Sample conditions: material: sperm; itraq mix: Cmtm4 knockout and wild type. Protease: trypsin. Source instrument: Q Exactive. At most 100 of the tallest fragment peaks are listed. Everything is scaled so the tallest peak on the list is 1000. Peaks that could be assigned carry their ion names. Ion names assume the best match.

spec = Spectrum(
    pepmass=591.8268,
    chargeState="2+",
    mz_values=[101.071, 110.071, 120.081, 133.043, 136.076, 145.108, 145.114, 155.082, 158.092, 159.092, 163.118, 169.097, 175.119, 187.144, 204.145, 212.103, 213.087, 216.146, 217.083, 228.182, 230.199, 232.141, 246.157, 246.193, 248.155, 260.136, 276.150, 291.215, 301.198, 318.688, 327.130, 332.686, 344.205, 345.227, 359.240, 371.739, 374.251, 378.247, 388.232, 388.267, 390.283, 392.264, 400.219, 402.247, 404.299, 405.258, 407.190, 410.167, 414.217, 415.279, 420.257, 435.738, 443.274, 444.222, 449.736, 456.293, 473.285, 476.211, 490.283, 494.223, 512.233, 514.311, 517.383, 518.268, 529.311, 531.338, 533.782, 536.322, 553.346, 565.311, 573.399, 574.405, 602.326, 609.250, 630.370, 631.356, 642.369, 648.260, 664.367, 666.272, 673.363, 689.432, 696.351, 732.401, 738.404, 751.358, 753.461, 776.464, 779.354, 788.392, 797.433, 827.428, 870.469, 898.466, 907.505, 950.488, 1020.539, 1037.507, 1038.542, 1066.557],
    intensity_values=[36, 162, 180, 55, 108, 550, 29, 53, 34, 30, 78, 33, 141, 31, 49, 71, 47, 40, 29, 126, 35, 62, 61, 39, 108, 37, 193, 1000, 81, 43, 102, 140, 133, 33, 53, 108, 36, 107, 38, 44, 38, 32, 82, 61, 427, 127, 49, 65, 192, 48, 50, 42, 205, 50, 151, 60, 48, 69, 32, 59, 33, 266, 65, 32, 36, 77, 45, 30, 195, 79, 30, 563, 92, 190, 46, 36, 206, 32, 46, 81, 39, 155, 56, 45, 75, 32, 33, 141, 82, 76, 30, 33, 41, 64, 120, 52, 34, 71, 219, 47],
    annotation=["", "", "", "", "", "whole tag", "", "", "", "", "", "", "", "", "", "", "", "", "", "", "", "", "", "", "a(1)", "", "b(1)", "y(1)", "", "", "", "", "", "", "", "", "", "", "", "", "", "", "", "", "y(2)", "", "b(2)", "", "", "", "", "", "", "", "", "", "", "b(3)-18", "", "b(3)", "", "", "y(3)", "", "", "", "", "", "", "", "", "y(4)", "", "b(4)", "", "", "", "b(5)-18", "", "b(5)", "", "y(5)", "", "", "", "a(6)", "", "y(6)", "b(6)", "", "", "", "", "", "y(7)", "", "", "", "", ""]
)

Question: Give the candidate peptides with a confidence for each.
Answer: (+144.10)-MMSN(+0.98)GILK(+144.10)
Confidence: very strong

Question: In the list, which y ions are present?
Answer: y1, y2, y3, y4, y5, y6 and y7.

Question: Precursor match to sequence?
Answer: Theoretical m/z 591.8269; mass error -0.1 ppm.

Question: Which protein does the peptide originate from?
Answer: Adenosylhomocysteinase (Ahcy, P50247), residues 167 to 174; number of other genes with the same peptide: 3.